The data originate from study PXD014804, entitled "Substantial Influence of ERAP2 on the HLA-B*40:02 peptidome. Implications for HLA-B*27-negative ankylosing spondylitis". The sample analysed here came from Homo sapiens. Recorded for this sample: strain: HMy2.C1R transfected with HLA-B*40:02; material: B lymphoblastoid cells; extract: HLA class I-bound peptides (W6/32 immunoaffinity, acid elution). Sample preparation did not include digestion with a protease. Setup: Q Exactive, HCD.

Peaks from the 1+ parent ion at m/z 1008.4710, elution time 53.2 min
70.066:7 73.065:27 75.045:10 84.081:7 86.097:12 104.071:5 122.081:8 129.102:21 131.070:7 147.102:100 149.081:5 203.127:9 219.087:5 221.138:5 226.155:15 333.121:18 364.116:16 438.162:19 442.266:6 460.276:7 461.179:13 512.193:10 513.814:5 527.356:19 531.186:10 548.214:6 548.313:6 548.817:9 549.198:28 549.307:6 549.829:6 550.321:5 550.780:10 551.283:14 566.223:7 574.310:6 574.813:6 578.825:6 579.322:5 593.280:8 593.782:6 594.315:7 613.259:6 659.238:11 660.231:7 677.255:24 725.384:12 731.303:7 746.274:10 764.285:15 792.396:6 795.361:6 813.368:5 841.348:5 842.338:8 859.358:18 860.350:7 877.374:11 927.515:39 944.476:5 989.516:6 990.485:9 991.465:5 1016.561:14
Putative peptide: SEM(+15.99)GQQSLL [firm, 99%]
Mass error: +4.3 ppm
Matched intensity: 31%
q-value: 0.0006
Protein match: Splicing factor 3A subunit 2 (SF3A2, Q15428)
Location: 125-133
Organism: Homo sapiens
Observed mass: 1007.464 Da
Fragment annotation: b5 (549.198), b6 (677.255), internal-M(+15.99)GQ (333.121), b8-H2O (859.358), b3 (364.116), b7 (764.285), internal-M(+15.99)GQQ (461.179), Imm-L/I (86.097), b8 (877.374), b6-H2O (659.238), b5-H2O (531.186), b7-H2O (746.274), b6-NH3 (660.231), y4 (460.276), b8-NH3 (860.350), y7 (792.396), b6-CH4SO (613.259), y4-H2O (442.266), b8-CH4SO (813.368)